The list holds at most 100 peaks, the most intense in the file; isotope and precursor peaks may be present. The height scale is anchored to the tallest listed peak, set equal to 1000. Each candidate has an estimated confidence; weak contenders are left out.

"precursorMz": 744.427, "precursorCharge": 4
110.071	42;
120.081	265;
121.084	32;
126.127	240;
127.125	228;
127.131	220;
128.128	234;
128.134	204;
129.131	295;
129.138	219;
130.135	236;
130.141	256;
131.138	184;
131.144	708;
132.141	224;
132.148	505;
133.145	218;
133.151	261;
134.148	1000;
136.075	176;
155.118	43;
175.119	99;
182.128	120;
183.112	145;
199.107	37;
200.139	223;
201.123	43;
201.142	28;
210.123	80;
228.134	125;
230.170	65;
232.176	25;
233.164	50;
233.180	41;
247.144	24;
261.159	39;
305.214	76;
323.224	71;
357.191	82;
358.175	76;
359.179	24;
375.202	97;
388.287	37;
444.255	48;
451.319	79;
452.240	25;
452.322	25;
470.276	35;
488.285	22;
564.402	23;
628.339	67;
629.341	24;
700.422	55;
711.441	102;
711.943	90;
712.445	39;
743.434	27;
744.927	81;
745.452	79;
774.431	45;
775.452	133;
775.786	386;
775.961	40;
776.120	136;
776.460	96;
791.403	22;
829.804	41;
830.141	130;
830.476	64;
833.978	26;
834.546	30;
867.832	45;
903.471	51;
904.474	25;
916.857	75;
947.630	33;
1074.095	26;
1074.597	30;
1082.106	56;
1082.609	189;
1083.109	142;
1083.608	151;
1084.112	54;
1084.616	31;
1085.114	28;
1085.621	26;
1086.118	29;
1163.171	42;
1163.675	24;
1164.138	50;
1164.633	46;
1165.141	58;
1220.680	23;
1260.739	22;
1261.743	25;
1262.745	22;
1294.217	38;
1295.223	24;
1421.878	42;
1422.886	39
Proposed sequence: QVFLYPEK(tmtpro)DEPTYILNIK(tmtpro)R
Confidence in the match: 99%
Alternatives: nothing close
Chemical formula: C127[13C]14H222N28[15N]4O37
Monoisotopic mass: 2973.6825 Da
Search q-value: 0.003
From protein: Apolipoprotein B-100 (APOB, P04114)
Measured neutral mass: 2973.679 Da
Stretches of unproven order: Q1-V2, P6-E10, P11-I14, N16-K18
Assigned peaks: 120.08 Imm-F, 121.08 Imm-F 13C, 126.13 tag reporter, 127.13 tag reporter, 127.13 tag reporter, 128.13 tag reporter, 128.13 tag reporter, 129.13 tag reporter, 129.14 tag reporter, 130.14 tag reporter, 130.14 tag reporter, 131.14 tag reporter, 131.14 tag reporter, 132.14 tag reporter, 132.15 tag reporter, 133.15 tag reporter, 133.15 tag reporter, 134.15 tag reporter, 136.08 Imm-Y, 175.12 y1, 200.14 a2, 201.14 a2 13C, 210.12 b2-H2O, 228.13 b2, 305.21 whole tag, 357.19 b3-H2O, 358.18 b3-NH3, 359.18 b3-NH3 13C, 375.20 b3, 470.28 b4-H2O, 488.29 b4, 711.44 y9²⁺, 711.94 y9²⁺ 13C, 712.45 y9²⁺ 13C2, 774.43 internal PEK(tmtpro)D, 775.45 y14³⁺, 829.80 y15³⁺, 834.55 y4, 903.47 internal PEK(tmtpro)DE, 904.47 internal PEK(tmtpro)DE 13C, 947.63 y5, 1421.88 y9, 1422.89 y9 13C

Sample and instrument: Sample species: Homo sapiens. Proteins were proteolysed with trypsin. Spectra from Orbitrap Exploris 480, fragmentation method HCD.